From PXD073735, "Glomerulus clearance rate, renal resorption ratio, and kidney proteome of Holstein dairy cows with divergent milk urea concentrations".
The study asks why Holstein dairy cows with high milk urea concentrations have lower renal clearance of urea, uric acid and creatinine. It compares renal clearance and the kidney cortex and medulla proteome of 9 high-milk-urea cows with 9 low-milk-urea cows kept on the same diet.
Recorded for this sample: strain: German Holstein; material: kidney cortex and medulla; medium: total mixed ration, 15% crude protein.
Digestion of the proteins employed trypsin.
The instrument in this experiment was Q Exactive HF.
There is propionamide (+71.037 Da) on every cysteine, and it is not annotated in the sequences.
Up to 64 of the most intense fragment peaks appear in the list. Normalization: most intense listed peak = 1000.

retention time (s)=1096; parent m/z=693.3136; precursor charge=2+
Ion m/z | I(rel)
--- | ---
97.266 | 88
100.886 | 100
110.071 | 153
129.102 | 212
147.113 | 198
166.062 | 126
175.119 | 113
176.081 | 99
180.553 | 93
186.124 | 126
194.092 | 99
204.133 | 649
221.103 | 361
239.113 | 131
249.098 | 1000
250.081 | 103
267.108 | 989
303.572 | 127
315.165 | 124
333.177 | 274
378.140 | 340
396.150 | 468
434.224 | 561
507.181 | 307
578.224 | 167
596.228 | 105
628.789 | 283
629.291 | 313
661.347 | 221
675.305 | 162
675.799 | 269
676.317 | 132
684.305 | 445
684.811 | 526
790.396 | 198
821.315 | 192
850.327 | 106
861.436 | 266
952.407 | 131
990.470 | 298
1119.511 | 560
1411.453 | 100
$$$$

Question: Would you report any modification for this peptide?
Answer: No, none.

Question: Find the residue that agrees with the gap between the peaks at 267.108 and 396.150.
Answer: They sit 129.042 apart, and that matches glutamate (E) (residue mass 129.043).

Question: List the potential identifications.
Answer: EHEEAENITEGK
How sure: 99%
Could also be: none

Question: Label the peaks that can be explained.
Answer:
110.071: Imm-H
129.102: y1-H2O
147.113: y1
186.124: y2-H2O
204.133: y2
239.113: a2
249.098: b2-H2O
267.108: b2
315.165: y3-H2O
333.177: y3
378.140: b3-H2O
396.150: b3
434.224: y4
507.181: b4-H2O
578.224: b5-H2O
596.228: b5
628.789: y11++
629.291: y11++ 13C
661.347: y6
684.305: parent-H2O++
684.811: parent-H2O++ 13C
790.396: y7
861.436: y8
952.407: b8
990.470: y9
1119.511: y10

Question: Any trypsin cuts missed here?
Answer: Zero missed sites.

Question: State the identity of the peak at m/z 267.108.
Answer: Assignment for m/z 267.108: b2, i.e. the first 2 residues (EH), charge 1+.

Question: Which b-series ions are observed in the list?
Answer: b2, b3, b5 and b8.

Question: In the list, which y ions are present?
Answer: y1, y2, y3, y4, y6, y7, y8, y9, y10 and y11.